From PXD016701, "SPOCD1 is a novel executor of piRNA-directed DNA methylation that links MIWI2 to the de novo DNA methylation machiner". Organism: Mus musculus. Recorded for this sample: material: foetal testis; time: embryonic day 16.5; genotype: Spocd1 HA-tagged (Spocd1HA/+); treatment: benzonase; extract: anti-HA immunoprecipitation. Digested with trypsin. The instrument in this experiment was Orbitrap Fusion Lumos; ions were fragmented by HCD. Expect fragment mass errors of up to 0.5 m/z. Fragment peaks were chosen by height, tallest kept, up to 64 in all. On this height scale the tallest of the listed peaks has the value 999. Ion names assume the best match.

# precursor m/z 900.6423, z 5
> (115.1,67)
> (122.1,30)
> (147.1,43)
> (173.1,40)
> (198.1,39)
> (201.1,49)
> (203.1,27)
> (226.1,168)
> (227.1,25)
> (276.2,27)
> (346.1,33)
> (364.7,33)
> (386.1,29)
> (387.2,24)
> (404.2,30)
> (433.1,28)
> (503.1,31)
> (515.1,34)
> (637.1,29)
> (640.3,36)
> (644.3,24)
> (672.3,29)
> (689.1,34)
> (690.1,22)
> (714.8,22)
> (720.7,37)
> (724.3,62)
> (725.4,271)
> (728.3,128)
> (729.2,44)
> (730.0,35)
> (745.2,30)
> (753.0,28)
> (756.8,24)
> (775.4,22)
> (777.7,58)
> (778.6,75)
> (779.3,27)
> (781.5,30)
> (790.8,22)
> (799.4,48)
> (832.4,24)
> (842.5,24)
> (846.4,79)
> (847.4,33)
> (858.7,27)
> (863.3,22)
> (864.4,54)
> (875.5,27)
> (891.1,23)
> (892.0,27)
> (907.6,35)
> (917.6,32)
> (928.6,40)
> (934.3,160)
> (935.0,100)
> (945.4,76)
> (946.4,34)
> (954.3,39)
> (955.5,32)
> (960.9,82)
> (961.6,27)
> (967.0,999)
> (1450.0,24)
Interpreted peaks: y1 +K at 147.1, y2 +E at 276.2, y3 +Q at 404.2, y6 +PQV at 728.3, y6(2+) at 364.7, y24(3+) at 934.3, y25(3+) +P at 967.0, b2 +AE at 201.1, b7 at 775.4, b8 +A at 846.4, b9 +V at 945.4, a2 at 173.1, y25-NH3(3+) or y25-H2O(3+) at 960.9, y6 M+1 at 729.2, b8 M+1 at 847.4, b9 M+1 at 946.4
Suggested sequence: AETTEKDAVTEDSPQPPLPSVRDEPVRPDQETQQPQVQEK
Assignment confidence: 90%
Mods: none | Backbone bonds with an ion: 10 of 39 | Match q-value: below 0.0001 | Precursor neutral mass: 4498.175 Da | Order not shown by the fragments: A1-E2, T3-D7, T10-Q15, P17-Q34, P35-V37